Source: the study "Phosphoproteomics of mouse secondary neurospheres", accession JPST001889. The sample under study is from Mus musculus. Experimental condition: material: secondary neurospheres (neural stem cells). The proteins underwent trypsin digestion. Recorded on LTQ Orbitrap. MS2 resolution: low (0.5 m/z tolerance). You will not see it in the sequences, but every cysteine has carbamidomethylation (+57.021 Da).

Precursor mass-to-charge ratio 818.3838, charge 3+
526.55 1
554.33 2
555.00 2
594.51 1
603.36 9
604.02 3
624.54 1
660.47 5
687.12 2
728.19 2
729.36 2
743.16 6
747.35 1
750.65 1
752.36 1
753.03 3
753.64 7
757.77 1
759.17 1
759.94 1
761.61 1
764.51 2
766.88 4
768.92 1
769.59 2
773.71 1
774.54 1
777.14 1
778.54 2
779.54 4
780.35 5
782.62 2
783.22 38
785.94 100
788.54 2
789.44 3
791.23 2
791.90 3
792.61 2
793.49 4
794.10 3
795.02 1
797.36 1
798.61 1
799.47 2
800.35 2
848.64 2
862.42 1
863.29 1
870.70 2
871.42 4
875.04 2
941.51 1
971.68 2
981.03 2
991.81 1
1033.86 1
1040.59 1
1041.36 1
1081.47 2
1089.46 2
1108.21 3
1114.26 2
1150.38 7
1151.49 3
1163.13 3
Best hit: KDEWGLAAPIS[Phospho]PGPLT[Phospho]PMREK
ID confidence: 99%
PTMs: phosphorylation on S11 and phosphorylation on T16
Elemental formula: C103H167N27O36P2S
Calculated mass: 2452.1263 Da
Error: +1.3 ppm
Intensity explained: 45%
Bonds covered: 5 of 20
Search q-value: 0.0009
Taxon: Mus musculus
Observed mass: 2452.130 Da
Ions assigned: 660.47: y5 | 603.36: y10++ | 791.90: y13++ | 1163.13: y20++ | 800.35: b7 | 871.42: b8 | 848.64: b16-H3PO4++ | 785.94: prec-H3PO4+++